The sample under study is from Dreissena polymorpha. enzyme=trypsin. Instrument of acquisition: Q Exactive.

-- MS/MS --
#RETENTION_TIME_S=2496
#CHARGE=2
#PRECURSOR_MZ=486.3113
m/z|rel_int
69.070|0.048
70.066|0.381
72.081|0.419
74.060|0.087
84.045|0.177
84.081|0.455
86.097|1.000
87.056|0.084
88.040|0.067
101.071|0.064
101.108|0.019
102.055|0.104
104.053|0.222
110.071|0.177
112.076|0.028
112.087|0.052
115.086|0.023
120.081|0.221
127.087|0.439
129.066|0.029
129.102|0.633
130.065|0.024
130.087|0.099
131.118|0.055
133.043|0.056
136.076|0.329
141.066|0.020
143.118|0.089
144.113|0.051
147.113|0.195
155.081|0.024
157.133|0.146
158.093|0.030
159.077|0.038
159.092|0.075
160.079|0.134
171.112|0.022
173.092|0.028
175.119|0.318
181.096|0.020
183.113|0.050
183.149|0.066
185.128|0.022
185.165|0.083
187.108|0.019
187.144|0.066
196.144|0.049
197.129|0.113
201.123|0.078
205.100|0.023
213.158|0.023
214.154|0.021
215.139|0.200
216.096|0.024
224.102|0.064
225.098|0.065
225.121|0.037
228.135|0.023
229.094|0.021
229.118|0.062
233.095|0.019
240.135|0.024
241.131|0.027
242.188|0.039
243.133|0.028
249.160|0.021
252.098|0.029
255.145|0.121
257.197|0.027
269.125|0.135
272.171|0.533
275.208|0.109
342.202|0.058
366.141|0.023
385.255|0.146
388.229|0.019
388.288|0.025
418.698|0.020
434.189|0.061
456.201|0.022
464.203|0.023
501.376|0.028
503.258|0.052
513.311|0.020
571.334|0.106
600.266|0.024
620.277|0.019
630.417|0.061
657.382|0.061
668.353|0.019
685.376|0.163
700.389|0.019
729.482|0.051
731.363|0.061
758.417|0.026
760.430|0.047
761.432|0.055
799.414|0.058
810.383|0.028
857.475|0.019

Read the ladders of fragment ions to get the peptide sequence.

A precursor at m/z 486.3113 with charge 2+ means a neutral mass of 970.608 Da.

y ladder as read from the C-terminus, with water plus a proton (19.018) as the base:
y1 147.113: +128.095 = K
y2 275.208: +128.095 = K
y3 388.288: +113.080 = L/I
y4 501.376: +113.088 = L/I
y5 630.417: +129.041 = E
y6 729.482: +99.065 = V
Remainder from the last y ion to MH+: 242.13 = a mass that would fit E + L/I, or K + N

b series, N-terminal residue first, counted from a proton (1.007):
b2 243.133: +242.126 = a mass that would fit E + L/I, or K + N
b3 342.202: +99.069 = V

Partial sequence: [242.126]VELLKK. Each L may be isoleucine.

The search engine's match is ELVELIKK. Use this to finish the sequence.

242.126 = EL (calculated 242.127)
Total: 970.606 Da calculated, 970.608 Da from the precursor.

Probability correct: 0.99
Labelled peaks: 147.113 [y1 +K], 275.208 [y2 +K], 388.288 [y3 +I], 501.376 [y4 +L], 630.417 [y5 +E], 729.482 [y6 +V], 243.133 [b2 +EL], 342.202 [b3 +V], 129.102 [y1-H2O], 130.087 [y1-NH3], 257.197 [y2-H2O], 225.121 [b2-H2O], 102.055 [a1], 215.139 [a2], 72.081 [imm(V)], 84.045 [imm(E-H2O)], 84.081 [imm(K-NH3)], 86.097 [imm(L/I)], 101.108 [imm(K)]